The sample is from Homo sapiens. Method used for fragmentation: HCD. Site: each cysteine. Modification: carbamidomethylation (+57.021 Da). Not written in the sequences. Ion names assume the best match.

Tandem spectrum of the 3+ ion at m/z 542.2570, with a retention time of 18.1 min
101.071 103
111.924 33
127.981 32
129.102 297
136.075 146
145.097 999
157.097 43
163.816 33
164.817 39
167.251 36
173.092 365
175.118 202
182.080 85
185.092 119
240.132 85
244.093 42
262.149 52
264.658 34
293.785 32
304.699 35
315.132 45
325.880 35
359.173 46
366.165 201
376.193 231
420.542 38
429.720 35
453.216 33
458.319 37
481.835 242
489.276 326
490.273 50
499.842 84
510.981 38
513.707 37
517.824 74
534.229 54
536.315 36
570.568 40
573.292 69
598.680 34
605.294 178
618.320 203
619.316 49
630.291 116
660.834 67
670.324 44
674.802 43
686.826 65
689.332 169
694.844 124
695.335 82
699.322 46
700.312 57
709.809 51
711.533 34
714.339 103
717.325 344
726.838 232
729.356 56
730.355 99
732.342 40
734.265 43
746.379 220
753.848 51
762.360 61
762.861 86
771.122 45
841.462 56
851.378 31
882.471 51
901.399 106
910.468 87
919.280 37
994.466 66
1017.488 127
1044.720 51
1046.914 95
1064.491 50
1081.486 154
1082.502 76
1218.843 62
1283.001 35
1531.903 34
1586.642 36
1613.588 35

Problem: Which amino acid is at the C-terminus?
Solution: R = arginine.

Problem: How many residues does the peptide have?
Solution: Length: 14 residues.

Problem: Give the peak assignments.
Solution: 175.118: y1, 262.149: y2, 376.193: y3, 489.276: y4, 618.320: y5, 746.379: y6, 994.466: y8, 1081.486: y9, 605.294: y10^2+, 726.838: y12^2+, 762.360: y13^2+, 173.092: b2, 732.342: b7, 729.356: y6-NH3, 1017.488: y9-CH4SO, 694.844: y12-CH4SO^2+, 730.355: y13-CH4SO^2+, 753.848: y13-NH3^2+, 714.339: b7-H2O, 145.097: a2, 244.093: internal-NE, 315.132: internal-ANE, 101.071: imm(Q), 762.861: y13^2+ iso1

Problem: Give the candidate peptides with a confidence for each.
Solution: TANEKSTM(ox)QELNSR (high)

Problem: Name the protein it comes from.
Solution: Keratin, type I cytoskeletal 9 (KRT9, P35527), residues 150 to 163.

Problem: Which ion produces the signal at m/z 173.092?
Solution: m/z 173.092, ion b2, the first 2 residues (TA), charge 1+.

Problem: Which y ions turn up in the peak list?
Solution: y1, y2, y3, y4, y5, y6, y8, y9, y10, y12 and y13.